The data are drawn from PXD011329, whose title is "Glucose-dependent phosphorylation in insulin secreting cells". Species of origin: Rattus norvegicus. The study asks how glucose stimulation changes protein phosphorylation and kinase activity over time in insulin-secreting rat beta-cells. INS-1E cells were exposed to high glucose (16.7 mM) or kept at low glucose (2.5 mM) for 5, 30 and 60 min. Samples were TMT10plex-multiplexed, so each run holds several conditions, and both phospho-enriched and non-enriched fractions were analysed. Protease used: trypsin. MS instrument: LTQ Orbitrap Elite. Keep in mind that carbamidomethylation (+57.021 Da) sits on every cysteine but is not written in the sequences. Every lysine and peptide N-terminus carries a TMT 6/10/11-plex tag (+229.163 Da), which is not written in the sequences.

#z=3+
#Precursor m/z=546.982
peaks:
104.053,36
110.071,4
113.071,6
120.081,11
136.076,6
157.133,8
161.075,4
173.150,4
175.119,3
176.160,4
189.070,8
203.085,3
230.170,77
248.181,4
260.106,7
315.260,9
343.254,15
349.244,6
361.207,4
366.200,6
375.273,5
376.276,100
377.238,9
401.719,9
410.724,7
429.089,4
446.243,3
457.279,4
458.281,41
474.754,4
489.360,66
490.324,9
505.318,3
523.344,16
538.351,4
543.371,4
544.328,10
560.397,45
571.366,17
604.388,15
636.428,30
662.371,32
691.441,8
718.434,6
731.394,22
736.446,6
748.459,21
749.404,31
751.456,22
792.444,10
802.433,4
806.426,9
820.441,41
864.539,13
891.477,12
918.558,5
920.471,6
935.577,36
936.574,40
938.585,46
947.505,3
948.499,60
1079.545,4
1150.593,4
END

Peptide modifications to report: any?
No, none.

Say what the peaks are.
376.276: y1 +K; 489.360: y2 +I; 560.397: y3 +A; 691.441: y4 +M; 748.459: y5 +G; 377.238: b1 +F; 490.324: b2 +L; 662.371: b4 +GD; 749.404: b5 +S; 820.441: b6 +A; 891.477: b7 +A; 948.499: b8 +G; 1079.545: b9 +M; 543.371: y3-NH3; 731.394: b5-H2O; 802.433: b6-H2O; 349.244: a1; 792.444: a6; 161.075: internal-GM-CO; 189.070: internal-GM; 203.085: internal-MA; 260.106: internal-AGM; 104.053: imm. M; 120.081: imm. F; 230.170: intact tag

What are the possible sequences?
FLGDSAAGMAIK, probability 99%

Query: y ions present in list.
y1, y2, y3, y4 and y5.

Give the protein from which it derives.
Hypoxia up-regulated protein 1 (Hyou1, Q63617), residues 80 to 91.

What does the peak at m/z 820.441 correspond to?
What appears at m/z 820.441 is b6, namely the first 6 residues (FLGDSA), charge 1+.